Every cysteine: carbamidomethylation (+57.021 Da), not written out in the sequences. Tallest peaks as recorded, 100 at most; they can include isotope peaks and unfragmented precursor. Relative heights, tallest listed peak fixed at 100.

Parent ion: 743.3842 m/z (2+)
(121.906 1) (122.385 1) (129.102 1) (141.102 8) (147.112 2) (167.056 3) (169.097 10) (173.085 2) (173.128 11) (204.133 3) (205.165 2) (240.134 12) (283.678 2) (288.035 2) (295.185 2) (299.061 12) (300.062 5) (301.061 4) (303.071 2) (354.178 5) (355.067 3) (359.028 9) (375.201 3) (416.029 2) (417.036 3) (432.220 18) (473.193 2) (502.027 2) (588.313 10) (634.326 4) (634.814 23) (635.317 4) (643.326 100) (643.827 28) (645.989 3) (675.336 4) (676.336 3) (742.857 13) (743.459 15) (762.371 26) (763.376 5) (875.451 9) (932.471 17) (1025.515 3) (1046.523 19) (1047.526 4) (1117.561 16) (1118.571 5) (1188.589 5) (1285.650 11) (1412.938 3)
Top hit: SLPAANGLSSGVGGGGGK, almost certain
PTMs: none | Error: -3.0 ppm | Measured neutral mass: 1484.754 Da | Order not shown by the fragments: S1-L2, G11-V12
What each peak is:
y1-18 129.102
int(PA-28) 141.102
y1 147.112
int(PA) 169.097
a2 173.128
y2 204.133
int(PAA) 240.134
int(PAAN) 354.178
y5 375.201
y6 432.220
y8 588.313
y16-18^2+ 634.326
y16-17^2+ 634.814
y16-17^2+ iso1 635.317
y16^2+ 643.326
y16^2+ iso1 643.827
y9 675.336
y9 iso1 676.336
y10 762.371
y10 iso1 763.376
y11 875.451
y12 932.471
y13 1046.523
y13 iso1 1047.526
y14 1117.561
y14 iso1 1118.571
y15 1188.589
y16 1285.650

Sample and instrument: Organism of origin: Homo sapiens. Dissociation method: HCD.